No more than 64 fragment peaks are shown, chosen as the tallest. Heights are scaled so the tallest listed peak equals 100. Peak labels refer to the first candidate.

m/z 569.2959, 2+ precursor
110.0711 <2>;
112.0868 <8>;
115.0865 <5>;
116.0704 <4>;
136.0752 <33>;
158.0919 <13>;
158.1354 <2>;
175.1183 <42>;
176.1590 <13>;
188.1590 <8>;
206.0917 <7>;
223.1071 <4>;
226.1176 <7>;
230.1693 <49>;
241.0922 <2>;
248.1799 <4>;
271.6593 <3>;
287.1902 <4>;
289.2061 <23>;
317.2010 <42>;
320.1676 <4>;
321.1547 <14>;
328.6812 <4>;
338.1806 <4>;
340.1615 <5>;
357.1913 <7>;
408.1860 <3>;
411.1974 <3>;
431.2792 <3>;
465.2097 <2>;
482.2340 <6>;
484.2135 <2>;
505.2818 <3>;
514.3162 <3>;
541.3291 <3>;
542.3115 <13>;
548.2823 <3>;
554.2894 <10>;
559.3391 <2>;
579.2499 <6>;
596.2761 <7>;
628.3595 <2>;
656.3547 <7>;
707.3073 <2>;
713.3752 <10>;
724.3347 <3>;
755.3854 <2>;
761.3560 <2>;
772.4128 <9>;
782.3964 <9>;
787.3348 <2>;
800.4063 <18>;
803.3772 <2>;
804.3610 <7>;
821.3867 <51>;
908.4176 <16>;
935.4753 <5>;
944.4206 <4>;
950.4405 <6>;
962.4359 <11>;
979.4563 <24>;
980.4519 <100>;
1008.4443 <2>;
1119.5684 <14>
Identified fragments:
175.1183 y(1) +R
338.1806 y(2) +Y
482.2340 y(4) +GS
596.2761 y(5) +N
724.3347 y(6) +Q
821.3867 y(7) +P
411.1974 y(7) 2+
317.2010 b(1) +[+229.1629]-S
542.3115 b(3) +PQ
656.3547 b(4) +N
713.3752 b(5) +G
800.4063 b(6) +S
158.0919 y(1)-NH3
320.1676 y(2)-H2O
321.1547 y(2)-NH3
408.1860 y(3)-NH3
465.2097 y(4)-NH3
579.2499 y(5)-NH3
707.3073 y(6)-NH3
803.3772 y(7)-H2O
804.3610 y(7)-NH3
782.3964 b(6)-H2O
289.2061 a(1)
514.3162 a(3)
628.3595 a(4)
772.4128 a(6)
226.1176 int(PQ)
340.1615 int(PQN)
484.2135 int(PQNGS)
112.0868 imm R-NH3
136.0752 imm Y
230.1693 whole tag
First choice: [+229.1629]-SPQNGSYR
Assignment confidence: confident
Modified residues: a TMT 6/10/11-plex tag on the N-terminus
Formula: C45[13C]4H77N14[15N]O16
Calculated monoisotopic mass: 1136.5777 Da
Protein: Uncharacterized protein (NEMVEDRAFT_v1g246930, A7SRF9)
Location: 475-482

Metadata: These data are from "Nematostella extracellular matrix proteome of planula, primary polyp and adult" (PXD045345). The sample under study is from Nematostella vectensis. Sample conditions: material: decellularized mesoglea (extracellular matrix). The proteins underwent trypsin digestion. The instrument in this experiment was Q Exactive.